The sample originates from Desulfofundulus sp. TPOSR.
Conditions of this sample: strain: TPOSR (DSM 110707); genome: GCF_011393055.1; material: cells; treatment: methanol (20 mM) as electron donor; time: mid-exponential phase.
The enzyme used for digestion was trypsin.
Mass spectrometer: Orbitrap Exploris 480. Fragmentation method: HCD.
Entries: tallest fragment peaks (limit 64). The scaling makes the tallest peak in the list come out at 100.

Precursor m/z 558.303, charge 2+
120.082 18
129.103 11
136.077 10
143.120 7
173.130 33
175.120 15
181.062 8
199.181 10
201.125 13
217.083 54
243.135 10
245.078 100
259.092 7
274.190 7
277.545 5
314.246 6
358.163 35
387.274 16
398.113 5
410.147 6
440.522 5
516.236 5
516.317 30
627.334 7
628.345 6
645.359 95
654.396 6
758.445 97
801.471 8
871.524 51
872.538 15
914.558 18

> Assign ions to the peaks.
y1 +R 175.12
y2 +V 274.19
y3 +L 387.27
y4 +E 516.32
y5 +E 645.36
y6 +L 758.45
y7 +L 871.52
b2 +DE 245.08
b3 +L 358.16
a2 217.08
internal EL 243.14
internal EE 259.09

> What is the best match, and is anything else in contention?
DELLEELVR (prob. 99%)

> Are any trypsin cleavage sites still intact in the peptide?
Count: 0.

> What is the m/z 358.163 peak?
What appears at m/z 358.163 is b3, namely the first 3 residues (DEL), charge 1+.

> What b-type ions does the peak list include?
b2 and b3.